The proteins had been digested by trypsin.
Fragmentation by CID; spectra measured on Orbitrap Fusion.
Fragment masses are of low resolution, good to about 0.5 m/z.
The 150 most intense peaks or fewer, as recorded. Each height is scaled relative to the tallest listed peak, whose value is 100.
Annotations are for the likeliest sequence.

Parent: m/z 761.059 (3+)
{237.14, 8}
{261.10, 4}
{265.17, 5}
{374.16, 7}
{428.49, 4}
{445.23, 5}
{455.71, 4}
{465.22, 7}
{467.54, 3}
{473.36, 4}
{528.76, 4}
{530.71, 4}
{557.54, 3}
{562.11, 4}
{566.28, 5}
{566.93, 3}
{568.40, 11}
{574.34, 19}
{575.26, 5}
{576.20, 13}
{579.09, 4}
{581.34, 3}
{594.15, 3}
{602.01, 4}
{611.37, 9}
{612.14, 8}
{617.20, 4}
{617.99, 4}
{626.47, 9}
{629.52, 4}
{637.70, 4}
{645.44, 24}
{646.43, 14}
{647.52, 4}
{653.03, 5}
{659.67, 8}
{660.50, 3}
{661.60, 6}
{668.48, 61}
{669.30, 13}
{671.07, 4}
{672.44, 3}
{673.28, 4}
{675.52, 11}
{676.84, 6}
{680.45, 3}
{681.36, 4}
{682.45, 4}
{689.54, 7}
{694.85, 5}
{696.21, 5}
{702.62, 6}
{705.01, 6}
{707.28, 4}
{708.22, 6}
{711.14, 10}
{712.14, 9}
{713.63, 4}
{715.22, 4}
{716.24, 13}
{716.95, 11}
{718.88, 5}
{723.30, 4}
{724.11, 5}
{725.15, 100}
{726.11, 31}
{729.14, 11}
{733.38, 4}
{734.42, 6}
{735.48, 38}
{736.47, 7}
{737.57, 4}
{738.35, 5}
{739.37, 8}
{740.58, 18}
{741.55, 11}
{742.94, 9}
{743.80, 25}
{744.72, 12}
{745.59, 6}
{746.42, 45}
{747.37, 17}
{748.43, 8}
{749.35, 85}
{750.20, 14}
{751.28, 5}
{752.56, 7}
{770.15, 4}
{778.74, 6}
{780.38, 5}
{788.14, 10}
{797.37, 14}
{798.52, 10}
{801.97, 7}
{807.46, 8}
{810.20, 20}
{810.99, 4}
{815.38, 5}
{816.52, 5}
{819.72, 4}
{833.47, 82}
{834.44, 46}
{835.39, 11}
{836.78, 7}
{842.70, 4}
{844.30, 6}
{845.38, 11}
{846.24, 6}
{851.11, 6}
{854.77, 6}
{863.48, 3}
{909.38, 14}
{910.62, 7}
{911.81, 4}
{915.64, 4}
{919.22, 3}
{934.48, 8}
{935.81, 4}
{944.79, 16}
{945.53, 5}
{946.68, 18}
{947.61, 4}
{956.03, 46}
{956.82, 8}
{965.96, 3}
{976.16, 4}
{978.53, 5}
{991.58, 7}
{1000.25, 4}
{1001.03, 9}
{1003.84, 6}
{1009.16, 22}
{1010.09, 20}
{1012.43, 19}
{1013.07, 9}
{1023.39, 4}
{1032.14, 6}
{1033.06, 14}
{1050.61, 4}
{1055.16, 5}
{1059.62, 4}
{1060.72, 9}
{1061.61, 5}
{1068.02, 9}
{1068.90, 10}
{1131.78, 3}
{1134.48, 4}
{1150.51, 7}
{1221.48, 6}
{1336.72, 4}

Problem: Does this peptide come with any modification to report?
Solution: None to report.

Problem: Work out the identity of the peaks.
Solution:
y4 445.23
y5 574.34
y6 645.44
y7 746.42
y8 833.47
y9 946.68
y10 1060.72
y15^2+ 788.14
y18^2+ 944.79
y19^2+ 1009.16
b2 265.17
b4 465.22
b6 707.28
b8 934.48
b10 1150.51
b11^2+ 611.37
b12^2+ 668.48
b13^2+ 725.15
b20^2+ 1068.02
a2 237.14
b5-18 or b10^2+ 576.20
y5 isotope 575.26
y7 isotope 747.37
y8 isotope 834.44
y9 isotope 947.61
y10 isotope 1061.61

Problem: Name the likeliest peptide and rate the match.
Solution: {"TYEAELARSEANLSTAENLAK": "very strong, 99%"}

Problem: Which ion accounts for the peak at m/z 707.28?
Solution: Ion: b6. m/z: 707.28. Corresponds to the first 6 residues (TYEAEL), charge 1+.

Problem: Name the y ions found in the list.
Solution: y4, y5, y6, y7, y8, y9, y10, y15, y18 and y19.

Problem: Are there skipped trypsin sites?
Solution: 1: after R8.

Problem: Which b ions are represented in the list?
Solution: b2, b4, b6, b8, b10, b11, b12, b13 and b20.